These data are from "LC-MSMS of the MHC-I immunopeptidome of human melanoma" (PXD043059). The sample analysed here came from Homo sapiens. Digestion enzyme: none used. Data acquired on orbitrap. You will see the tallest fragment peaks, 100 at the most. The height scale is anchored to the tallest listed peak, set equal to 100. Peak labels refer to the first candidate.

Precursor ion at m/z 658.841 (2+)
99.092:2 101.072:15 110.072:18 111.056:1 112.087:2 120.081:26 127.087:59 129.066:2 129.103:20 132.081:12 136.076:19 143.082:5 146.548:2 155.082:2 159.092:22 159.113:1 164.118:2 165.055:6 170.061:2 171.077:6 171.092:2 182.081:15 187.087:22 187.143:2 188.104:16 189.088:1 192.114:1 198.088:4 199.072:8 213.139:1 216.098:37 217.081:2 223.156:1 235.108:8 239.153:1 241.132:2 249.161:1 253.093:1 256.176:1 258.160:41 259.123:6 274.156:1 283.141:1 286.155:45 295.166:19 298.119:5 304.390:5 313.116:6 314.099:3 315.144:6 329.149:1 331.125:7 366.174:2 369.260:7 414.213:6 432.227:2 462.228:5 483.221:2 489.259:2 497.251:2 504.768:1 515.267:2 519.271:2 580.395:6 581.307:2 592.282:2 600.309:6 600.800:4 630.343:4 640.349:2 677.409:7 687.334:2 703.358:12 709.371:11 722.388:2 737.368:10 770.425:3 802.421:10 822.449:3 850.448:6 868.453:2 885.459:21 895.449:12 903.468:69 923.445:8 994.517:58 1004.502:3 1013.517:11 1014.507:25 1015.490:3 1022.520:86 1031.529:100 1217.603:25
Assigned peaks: y1 +Y = 182.08, y2 +L = 295.17, y3 +H = 432.23, y5 +RD = 703.36, y6 +V = 802.42, y7 +T = 903.47, y8 +Q = 1031.53, y9 +W = 1217.60, b2 +VW = 286.16, b3 +Q = 414.21, b4 +T = 515.27, b6 +VR = 770.43, b7 +D = 885.46, b8 +H = 1022.52, y8-H2O = 1013.52, y8-NH3 = 1014.51, y9-H2O++ = 600.31, y9-NH3++ = 600.80, b4-H2O = 497.25, b8-H2O = 1004.50, a2 = 258.16, a8 = 994.52, internal DH = 253.09, internal VR = 256.18, internal WQ = 315.14, imm. Q = 101.07, imm. H = 110.07, imm. R-NH3 = 112.09, imm. Y = 136.08, imm. W = 159.09
Best hit: VWQTVRDHLY 99%
Theoretical neutral mass: 1315.6673 Da | Intensity explained: 62% | Bonds covered: 9 of 9 | Measured neutral mass: 1315.667 Da